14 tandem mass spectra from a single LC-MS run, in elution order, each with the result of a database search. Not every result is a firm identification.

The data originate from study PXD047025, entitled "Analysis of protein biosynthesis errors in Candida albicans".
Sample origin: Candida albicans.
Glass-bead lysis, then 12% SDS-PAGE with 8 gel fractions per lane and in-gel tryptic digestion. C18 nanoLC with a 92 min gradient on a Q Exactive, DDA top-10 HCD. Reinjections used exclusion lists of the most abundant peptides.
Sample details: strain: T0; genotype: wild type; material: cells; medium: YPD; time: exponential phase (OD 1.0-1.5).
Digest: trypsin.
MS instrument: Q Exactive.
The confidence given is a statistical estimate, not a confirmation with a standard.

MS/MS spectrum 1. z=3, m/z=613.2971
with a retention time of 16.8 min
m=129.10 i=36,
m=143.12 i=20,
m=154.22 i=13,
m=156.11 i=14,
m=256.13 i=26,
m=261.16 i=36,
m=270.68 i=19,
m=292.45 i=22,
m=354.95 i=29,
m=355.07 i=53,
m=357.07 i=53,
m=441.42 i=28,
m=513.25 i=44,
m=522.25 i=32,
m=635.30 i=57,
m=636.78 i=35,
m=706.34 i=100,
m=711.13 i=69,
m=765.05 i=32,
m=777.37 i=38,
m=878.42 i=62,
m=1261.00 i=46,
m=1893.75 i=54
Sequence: KLESSN(+0.98)GATATAATSADNK (confidence 0.90)
PTMs: deamidation on N6
Theoretical neutral mass: 1836.8701 Da
Precursor mass error: -0.4 ppm
Neutral mass: 1836.869 Da
Marked peaks:
- 129.10: y1-H2O
- 261.16: y2
- 522.25: b11-H2O++
- 635.30: y6
- 706.34: y7
- 777.37: y8
- 878.42: y9

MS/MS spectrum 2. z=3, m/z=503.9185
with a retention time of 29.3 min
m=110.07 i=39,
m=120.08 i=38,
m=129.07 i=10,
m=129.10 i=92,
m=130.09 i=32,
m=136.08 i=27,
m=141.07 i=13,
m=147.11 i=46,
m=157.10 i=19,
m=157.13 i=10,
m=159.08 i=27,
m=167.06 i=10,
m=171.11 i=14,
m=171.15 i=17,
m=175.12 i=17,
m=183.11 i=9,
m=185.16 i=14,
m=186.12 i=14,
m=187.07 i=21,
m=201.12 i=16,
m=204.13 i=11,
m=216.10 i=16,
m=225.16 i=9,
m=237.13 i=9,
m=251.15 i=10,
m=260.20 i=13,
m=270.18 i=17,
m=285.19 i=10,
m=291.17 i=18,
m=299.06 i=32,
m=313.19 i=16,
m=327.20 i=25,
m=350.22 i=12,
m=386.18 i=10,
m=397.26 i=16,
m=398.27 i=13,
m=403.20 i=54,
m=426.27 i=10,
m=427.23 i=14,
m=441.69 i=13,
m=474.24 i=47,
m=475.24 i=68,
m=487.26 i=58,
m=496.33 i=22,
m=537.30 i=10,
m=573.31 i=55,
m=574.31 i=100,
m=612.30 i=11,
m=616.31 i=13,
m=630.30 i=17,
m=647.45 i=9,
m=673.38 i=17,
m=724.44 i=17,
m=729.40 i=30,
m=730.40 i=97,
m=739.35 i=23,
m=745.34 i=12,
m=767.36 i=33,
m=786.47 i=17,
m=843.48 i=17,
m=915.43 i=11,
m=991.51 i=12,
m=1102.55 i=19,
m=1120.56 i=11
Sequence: KTN(+0.98)GEVIDDGAYVK (confidence 0.65); alternatively something else (confidence 0.35)
Neutral mass: 1508.734 Da
Marked peaks:
- 129.10: y1-H2O
- 130.09: y1-NH3
- 136.08: Y immonium
- 147.11: y1
- 537.30: y5
- 612.30: b6-H2O
- 630.30: b6
- 767.36: y7

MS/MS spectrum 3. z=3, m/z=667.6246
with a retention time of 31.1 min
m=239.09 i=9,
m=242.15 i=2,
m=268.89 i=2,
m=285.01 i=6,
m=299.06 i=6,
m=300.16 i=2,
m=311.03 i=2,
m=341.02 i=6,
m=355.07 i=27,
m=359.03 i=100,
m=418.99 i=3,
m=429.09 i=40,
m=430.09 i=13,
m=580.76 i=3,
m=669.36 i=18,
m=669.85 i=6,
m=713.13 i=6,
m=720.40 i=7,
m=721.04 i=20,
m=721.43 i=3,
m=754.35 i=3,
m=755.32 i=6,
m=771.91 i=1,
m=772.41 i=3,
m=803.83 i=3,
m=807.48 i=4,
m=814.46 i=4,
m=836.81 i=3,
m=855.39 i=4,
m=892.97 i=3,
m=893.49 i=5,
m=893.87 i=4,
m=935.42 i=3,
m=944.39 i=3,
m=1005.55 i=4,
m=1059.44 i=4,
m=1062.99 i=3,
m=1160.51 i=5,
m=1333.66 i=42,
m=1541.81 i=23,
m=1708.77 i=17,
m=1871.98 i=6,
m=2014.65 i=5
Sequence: LTYNSDFTDD(+57.02)TSSAHNR (confidence 0.15); alternatively LTYNSDFTD(+57.02)DTSSAHNR (confidence 0.10); alternatively LTYNSDFTDDTSSAH(+57.02)NR (confidence 0.10); alternatively something else (confidence 0.65)
The site of the modification is ambiguous.
Neutral mass: 1999.852 Da
Marked peaks for the leading candidate:
- 580.76: y10++
- 754.35: y7-H2O
- 755.32: y13++
- 803.83: y14-NH3++
- 893.87: y15++
- 944.39: y16++
- 1059.44: y9
- 1160.51: y10

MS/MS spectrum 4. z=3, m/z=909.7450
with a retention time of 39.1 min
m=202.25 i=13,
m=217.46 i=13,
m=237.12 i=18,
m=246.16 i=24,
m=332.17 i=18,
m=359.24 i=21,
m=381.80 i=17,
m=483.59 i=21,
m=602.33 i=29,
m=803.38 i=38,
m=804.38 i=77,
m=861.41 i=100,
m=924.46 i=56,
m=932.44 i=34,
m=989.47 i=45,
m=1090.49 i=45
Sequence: unassigned
Neutral mass: 2726.213 Da

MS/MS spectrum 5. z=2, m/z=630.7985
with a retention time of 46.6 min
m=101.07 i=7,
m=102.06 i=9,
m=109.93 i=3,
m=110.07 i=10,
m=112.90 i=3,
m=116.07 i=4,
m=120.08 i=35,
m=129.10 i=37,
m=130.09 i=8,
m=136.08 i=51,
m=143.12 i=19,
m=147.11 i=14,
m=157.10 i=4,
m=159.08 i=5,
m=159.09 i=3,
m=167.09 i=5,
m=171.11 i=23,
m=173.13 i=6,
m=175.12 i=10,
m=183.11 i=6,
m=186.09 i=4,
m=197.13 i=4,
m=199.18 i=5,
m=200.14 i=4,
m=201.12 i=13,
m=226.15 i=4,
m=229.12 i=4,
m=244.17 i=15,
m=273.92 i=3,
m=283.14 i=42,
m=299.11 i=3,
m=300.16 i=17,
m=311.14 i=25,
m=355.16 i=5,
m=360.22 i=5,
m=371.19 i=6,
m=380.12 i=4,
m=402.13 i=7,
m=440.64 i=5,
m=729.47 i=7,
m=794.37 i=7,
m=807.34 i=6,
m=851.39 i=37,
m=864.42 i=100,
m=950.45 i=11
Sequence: YFVGFDD(+57.02)NVK (confidence 0.40); alternatively YFVGFD(+57.02)DNVK (confidence 0.35); alternatively something else (confidence 0.25)
The site of the modification is ambiguous.
Neutral mass: 1259.582 Da
Marked peaks for the leading candidate:
- 120.08: F immonium
- 129.10: y1-H2O
- 130.09: y1-NH3
- 136.08: Y immonium
- 147.11: y1
- 283.14: a2
- 311.14: b2
- 360.22: y3
- 402.13: int(DD(+57.02)N)
- 794.37: y6
- 851.39: y7
- 950.45: y8

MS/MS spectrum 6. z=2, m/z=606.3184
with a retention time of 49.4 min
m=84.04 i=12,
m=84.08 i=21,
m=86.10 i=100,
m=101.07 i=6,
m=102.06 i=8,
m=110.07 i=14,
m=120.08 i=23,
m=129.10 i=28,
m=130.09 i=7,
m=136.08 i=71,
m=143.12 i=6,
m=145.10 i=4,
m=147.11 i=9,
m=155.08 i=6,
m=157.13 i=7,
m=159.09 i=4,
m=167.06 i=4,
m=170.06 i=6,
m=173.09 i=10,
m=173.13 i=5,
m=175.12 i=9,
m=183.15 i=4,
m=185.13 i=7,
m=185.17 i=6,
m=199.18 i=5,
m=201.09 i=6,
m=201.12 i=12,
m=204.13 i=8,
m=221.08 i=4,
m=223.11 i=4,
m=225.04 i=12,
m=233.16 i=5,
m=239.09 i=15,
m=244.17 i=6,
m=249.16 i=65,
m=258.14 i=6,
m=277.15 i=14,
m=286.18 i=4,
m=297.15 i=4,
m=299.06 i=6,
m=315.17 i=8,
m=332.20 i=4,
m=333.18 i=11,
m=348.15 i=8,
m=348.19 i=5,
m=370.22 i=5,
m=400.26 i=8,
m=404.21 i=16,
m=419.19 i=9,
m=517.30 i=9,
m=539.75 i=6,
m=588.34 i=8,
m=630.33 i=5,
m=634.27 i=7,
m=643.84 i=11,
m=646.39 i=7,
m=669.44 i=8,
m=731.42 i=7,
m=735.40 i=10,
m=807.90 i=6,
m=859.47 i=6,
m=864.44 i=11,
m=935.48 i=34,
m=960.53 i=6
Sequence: YLAEFAIAE(+57.02)K (confidence 0.75); alternatively something else (confidence 0.25)
Neutral mass: 1210.622 Da
Marked peaks:
- 84.04: E-H2O immonium
- 84.08: K-NH3 immonium
- 86.10: L/I immonium
- 102.06: E immonium
- 120.08: F immonium
- 129.10: y1-H2O
- 130.09: y1-NH3
- 136.08: Y immonium
- 147.11: y1
- 157.13: int(LA-CO)
- 173.09: int(AE-CO)
- 185.13: int(LA)
- 201.09: int(AE)
- 249.16: a2
- 277.15: b2
- 315.17: y2-H2O
- 332.20: int(FAI)
- 333.18: y2
- 348.15: int(AEF)
- 348.19: b3
- 404.21: y3
- 419.19: int(AEFA)
- 517.30: y4
- 588.34: y5
- 735.40: y6
- 864.44: y7
- 935.48: y8

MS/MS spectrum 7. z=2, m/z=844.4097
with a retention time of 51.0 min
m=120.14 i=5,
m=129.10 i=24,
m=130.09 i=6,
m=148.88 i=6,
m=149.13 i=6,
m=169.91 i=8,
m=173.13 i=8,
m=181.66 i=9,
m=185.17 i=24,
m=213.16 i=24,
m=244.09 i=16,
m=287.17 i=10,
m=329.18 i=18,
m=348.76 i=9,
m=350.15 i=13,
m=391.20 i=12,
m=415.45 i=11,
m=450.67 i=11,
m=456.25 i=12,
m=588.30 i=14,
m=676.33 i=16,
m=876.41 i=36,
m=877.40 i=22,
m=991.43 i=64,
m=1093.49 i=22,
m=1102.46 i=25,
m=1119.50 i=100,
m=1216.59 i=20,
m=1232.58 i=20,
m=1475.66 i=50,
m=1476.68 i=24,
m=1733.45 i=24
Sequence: VLADGIQDAED(+57.02)LSER (confidence 0.65); alternatively something else (confidence 0.35)
Neutral mass: 1686.805 Da
Marked peaks:
- 185.17: a2
- 213.16: b2
- 244.09: int(QD)
- 391.20: y3
- 456.25: b5
- 676.33: y5
- 876.41: y7
- 991.43: y8
- 1102.46: y9-NH3
- 1119.50: y9
- 1232.58: y10
- 1475.66: y13

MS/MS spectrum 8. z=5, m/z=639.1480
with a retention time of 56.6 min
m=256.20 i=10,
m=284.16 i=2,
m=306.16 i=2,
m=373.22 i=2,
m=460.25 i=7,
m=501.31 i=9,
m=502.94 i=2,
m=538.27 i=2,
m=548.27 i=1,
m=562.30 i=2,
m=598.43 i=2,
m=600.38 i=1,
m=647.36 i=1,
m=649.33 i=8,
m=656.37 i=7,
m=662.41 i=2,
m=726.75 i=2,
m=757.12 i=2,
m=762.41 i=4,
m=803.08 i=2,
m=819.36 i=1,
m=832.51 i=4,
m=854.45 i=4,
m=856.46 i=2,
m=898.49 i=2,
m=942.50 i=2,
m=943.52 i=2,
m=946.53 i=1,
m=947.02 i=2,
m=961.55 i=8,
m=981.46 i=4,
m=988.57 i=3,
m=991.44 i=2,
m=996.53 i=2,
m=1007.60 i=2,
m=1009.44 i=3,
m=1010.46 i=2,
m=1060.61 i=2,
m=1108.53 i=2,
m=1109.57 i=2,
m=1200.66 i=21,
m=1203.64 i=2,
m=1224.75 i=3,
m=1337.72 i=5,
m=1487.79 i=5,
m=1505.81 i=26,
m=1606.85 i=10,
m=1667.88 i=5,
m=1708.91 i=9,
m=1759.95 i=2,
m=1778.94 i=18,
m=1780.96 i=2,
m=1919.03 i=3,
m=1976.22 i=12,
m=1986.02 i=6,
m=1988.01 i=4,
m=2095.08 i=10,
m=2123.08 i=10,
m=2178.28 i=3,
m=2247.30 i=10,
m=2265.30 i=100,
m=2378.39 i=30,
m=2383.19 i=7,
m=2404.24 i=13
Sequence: KIQHDLNFLQEKYVNDHVISIPVSPTR via the M+1 peak (confidence 0.45); alternatively something else (confidence 0.55)
Neutral mass: 3190.704 Da (M+1 peak)
Marked peaks:
- 373.22: y3
- 460.25: y4
- 656.37: y6
- 996.53: b8
- 1986.02: b16
- 2095.08: a17
- 2123.08: b17
- 2404.24: b20-H2O

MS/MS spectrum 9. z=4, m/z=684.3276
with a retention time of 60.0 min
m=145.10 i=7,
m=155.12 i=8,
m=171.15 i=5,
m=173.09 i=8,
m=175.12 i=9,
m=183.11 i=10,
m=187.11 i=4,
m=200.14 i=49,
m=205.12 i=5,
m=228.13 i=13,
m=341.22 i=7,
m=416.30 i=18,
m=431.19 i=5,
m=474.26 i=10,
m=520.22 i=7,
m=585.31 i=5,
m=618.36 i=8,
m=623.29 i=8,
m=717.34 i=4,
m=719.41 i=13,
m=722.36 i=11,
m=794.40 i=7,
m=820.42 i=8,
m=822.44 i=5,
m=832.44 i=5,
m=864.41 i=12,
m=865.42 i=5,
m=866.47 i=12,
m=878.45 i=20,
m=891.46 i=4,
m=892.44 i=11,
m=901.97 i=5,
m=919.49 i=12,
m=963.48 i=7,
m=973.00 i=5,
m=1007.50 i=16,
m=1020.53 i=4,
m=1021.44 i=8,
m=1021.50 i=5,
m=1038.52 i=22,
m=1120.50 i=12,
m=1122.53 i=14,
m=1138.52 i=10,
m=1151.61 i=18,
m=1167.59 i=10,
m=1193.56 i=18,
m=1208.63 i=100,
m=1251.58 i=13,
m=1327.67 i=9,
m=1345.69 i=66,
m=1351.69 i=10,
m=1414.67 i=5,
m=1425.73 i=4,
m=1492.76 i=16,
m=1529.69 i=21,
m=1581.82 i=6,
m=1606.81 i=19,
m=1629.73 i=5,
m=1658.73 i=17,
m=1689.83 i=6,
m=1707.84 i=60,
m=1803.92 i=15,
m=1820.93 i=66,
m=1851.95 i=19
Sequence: EREN(+0.98)GEVHSVLYDELVFNEPTEK (confidence 0.75); alternatively something else (confidence 0.25)
Neutral mass: 2733.281 Da
Marked peaks:
- 474.26: y4
- 520.22: b9++
- 717.34: y6
- 864.41: y7
- 963.48: y8
- 1021.44: b9-H2O
- 1120.50: b10-H2O
- 1138.52: b10
- 1251.58: b11
- 1414.67: b12
- 1529.69: b13
- 1658.73: b14

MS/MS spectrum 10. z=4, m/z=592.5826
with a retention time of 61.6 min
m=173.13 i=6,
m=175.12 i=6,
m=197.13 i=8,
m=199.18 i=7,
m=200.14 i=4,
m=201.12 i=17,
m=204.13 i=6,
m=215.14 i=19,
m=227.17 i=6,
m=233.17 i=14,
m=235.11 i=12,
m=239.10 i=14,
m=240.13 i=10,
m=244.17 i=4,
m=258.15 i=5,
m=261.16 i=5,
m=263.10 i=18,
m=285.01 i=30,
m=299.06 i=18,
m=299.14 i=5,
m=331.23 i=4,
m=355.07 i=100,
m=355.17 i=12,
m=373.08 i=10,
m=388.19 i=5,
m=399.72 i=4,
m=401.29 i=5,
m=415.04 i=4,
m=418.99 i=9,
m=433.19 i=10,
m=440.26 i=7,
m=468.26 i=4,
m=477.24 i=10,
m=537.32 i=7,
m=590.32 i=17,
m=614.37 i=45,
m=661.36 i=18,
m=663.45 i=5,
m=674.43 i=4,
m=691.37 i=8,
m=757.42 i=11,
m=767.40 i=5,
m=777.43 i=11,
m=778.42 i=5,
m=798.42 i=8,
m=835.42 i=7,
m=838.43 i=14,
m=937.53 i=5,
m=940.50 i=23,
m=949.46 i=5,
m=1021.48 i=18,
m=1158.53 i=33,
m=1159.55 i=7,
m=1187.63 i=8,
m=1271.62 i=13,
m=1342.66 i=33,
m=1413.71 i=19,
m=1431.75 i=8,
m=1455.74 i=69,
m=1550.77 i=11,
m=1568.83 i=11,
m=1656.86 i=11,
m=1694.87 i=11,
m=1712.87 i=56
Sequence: FILLLSKHPEFEIHALGASSR via the M+2 peak (confidence 0.90)
PTMs: none
Theoretical neutral mass: 2364.2954 Da
Neutral mass: 2366.301 Da (M+2 peak)
Marked peaks:
- 175.12: y1
- 233.17: a2
- 261.16: b2
- 399.72: y8++
- 477.24: y5
- 590.32: y6
- 661.36: y7
- 798.42: y8
- 1187.63: y11
- 1413.71: y13
- 1550.77: y14

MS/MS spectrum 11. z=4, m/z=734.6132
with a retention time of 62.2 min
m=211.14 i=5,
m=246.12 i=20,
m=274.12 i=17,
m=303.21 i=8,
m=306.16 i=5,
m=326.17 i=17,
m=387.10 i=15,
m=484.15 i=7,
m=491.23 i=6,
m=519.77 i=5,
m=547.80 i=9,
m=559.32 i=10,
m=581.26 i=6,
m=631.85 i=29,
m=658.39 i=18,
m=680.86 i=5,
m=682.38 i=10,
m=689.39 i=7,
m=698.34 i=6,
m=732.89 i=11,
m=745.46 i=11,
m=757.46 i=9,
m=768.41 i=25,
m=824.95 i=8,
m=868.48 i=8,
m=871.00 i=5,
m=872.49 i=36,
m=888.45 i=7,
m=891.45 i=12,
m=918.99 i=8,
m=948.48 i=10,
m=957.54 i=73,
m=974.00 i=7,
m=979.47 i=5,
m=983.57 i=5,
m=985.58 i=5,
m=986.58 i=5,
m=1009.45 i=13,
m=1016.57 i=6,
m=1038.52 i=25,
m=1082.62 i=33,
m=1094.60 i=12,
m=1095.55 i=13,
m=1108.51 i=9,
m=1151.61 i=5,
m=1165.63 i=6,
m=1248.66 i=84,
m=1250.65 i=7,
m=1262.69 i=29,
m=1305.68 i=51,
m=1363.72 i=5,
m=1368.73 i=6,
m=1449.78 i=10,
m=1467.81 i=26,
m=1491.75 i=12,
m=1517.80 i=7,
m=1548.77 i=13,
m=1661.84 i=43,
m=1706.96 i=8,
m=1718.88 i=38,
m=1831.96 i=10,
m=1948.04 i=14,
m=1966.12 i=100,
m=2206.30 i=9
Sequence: SWPTTESTVDLGLNE(+57.02)PIFSDEKEKR (confidence 0.55); alternatively SWPTTESTVD(+57.02)LGLNEPIFSDEKEKR (confidence 0.10); alternatively something else (confidence 0.35)
The site of the modification is ambiguous.
Neutral mass: 2934.424 Da
Marked peaks for the leading candidate:
- 246.12: a2
- 274.12: b2
- 303.21: y2
- 519.77: y8++
- 891.45: y7
- 974.00: y16++
- 1038.52: y8
- 1151.61: y9
- 1248.66: y10
- 1548.77: y12
- 1718.88: y14
- 1831.96: y15

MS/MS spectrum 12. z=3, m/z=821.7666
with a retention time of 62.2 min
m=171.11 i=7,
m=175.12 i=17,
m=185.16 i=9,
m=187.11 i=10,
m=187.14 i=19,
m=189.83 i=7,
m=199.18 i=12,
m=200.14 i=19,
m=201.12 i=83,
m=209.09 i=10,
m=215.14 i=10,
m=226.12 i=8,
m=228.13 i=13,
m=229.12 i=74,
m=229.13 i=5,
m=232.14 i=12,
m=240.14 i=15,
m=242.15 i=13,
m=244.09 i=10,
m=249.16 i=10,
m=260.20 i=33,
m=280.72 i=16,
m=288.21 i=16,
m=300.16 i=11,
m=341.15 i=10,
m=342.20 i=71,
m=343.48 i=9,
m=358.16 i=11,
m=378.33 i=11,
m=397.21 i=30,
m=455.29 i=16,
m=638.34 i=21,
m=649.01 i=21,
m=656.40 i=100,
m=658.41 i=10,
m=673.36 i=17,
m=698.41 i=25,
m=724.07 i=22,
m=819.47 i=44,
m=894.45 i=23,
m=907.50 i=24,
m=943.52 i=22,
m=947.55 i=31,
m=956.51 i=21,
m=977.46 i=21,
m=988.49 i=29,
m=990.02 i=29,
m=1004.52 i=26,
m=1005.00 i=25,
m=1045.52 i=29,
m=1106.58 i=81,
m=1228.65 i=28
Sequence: DILLKDELDNM(+15.99)AQKYPGLEIK via the M+1 peak (confidence 0.90)
PTMs: oxidation on M11
Theoretical neutral mass: 2461.2774 Da
Neutral mass: 2462.278 Da (M+1 peak)
Marked peaks:
- 171.11: int(GL)
- 201.12: a2
- 229.12: b2
- 260.20: y2
- 300.16: int(GLE)
- 342.20: b3
- 358.16: int(DEL)
- 397.21: int(PGLE)
- 455.29: b4
- 638.34: y11-H2O++
- 656.40: y6
- 698.41: b6
- 819.47: y7
- 947.55: y8
- 1004.52: y17++

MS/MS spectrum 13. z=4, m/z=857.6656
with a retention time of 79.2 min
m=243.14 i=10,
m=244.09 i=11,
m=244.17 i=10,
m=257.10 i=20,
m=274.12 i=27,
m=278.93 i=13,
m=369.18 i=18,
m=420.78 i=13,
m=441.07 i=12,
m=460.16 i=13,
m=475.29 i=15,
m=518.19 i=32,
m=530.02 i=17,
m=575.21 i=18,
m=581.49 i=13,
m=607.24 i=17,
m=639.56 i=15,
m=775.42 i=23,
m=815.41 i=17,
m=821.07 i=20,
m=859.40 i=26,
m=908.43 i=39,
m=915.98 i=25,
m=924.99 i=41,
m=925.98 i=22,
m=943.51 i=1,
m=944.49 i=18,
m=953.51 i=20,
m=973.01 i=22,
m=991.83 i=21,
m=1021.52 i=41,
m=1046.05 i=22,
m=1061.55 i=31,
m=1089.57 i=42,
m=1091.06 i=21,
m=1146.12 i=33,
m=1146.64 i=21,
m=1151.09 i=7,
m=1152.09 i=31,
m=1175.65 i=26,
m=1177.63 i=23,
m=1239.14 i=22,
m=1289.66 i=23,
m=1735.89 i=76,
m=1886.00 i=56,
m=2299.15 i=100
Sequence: SQEDFNETEGLSELIE(+57.02)LAQDDKKFELQSK (confidence 0.25); alternatively something else (confidence 0.75)
Neutral mass: 3426.633 Da
Marked peaks:
- 460.16: b4
- 475.29: y4
- 607.24: b5
- 775.42: y13++
- 915.98: y15-H2O++
- 924.99: y15++
- 973.01: y16-NH3++
- 1046.05: y17++
- 1089.57: y18++
- 1146.12: y19++
- 1239.14: y21++
- 1289.66: y22++
- 1735.89: y14

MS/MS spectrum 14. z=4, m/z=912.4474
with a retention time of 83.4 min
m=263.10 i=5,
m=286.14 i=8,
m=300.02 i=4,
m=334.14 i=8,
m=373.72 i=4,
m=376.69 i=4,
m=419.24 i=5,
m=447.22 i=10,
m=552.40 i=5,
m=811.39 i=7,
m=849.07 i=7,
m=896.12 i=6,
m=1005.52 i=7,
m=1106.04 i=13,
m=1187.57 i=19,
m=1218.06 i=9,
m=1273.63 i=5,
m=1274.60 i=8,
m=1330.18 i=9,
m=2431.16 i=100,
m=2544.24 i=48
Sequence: GIDEQLADFIIGYSDVKEETEYRNWLNSVNK via the M+1 peak (confidence 0.60); alternatively something else (confidence 0.40)
Neutral mass: 3645.760 Da (M+1 peak)
Marked peaks:
- 263.10: int(DF)
- 286.14: b3
- 334.14: int(ADF)
- 447.22: int(LADF)
- 1106.04: y18++
- 1187.57: y19++
- 2431.16: y20
- 2544.24: y21